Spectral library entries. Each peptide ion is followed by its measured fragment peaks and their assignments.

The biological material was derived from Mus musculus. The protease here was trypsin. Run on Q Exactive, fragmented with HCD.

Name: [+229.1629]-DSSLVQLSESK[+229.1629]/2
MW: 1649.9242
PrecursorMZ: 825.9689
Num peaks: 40
110.071 15
120.081 12
136.076 41
138.055 37
155.081 8
168.065 8
173.149 11
175.119 13
181.097 13
204.086 9
221.128 37
230.170 100 whole tag
248.180 31
249.123 23
273.212 10
292.129 17
345.197 28 b1
376.275 36 y1
432.229 12 b2
463.307 30 y2
491.266 9 a3
505.317 9
519.261 25 b3
592.351 10 y3
604.349 14 a4
632.344 42 b4
679.382 31 y4
731.414 40 b5
761.863 19
792.466 20 y5
816.963 11 precursor-18(2+)
859.470 36 b6
920.524 22 y6
972.556 15 b7
1019.589 14 y7
1306.734 9 y10
1492.806 8
1493.810 14
1495.812 13
1496.809 17
Confidence: 99%

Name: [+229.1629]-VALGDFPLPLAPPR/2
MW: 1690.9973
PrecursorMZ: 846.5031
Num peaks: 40
110.071 7
120.081 14 imm(F)
169.097 6 int. AP
175.119 19 y1
183.149 11 int. PL-28
188.159 7
211.144 14 int. PL
212.139 13
230.170 100 whole tag
248.180 10
255.144 14 y2-17
282.180 9 int. PLA
301.243 40 a1
309.191 10
329.238 52 b1
352.197 42 y3-17
369.224 32 y3
372.280 8 a2
376.275 11
400.275 48 b2
440.261 9 y4
513.359 16 b3
544.294 6
544.796 7
570.380 6 b4
650.397 14 y6
685.406 58 b5
832.474 27 b6
860.533 17 y8
929.530 6 b7
1007.601 74 y9
1042.611 18 b8
1179.649 17 y11
1292.734 12 y12
1363.770 27 y13
1462.838 7
1533.876 11
1534.874 18
1536.884 9
1537.882 10
Confidence: 99%

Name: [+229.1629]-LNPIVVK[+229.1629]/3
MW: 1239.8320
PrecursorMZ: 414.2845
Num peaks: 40
102.055 3
110.072 4
120.081 2
171.149 3
175.119 2
183.149 7
230.170 21 whole tag
248.180 4
255.168 2
277.168 2
277.679 2
282.652 3
291.165 4
301.207 3
311.709 3
315.259 5 a1
320.223 5
343.254 16 b1
344.213 3
376.275 29 y1
386.296 2
401.234 9
412.275 3
429.302 6 a2
456.293 3
457.297 100 b2
459.492 1
475.344 26 y2
501.322 2
554.349 4 b3
574.412 27 y3
581.324 3
587.372 2
599.335 2
615.365 8
639.439 3 a4
667.433 5 b4
1030.655 2
1033.034 1
1033.884 1
Confidence: 99%